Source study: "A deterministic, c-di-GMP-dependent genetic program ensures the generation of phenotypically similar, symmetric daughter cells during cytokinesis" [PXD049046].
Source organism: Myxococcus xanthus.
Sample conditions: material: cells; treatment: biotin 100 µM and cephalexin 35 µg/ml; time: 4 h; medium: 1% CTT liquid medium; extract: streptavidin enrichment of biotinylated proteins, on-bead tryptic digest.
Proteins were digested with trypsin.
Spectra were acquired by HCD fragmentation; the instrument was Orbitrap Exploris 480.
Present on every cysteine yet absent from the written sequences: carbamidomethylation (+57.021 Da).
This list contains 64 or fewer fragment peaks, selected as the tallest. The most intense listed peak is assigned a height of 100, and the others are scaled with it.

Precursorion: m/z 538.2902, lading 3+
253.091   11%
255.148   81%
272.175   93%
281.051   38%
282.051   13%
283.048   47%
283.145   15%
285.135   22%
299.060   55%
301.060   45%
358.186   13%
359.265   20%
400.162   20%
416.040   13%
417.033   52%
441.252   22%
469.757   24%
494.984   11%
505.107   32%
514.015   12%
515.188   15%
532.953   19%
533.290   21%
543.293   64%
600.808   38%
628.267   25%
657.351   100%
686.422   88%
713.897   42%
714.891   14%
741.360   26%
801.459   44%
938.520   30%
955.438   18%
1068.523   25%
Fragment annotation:
y3 359.265
y6 686.422
y7 801.459
y8 938.520
y8++ 469.757
y9++ 543.293
y10++ 600.808
y11++ 657.351
y12++ 713.897
a2 272.175
int. HD 253.091
int. FH 285.135
int. DFH 400.162
int. PMVL 441.252
int. DFHD 515.188
Putative peptide: WLLDFHDPMVLVK, 0.99
Modifications: none; Formula: C78H117N17O18S; Monoisotopic mass: 1611.8483 Da; Error: +0.3 ppm; Matched intensity: 52%; Bond coverage: 8 of 12; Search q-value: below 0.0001; Neutral mass: 1611.849 Da; Order taken from the database: P8-V10, L11-K13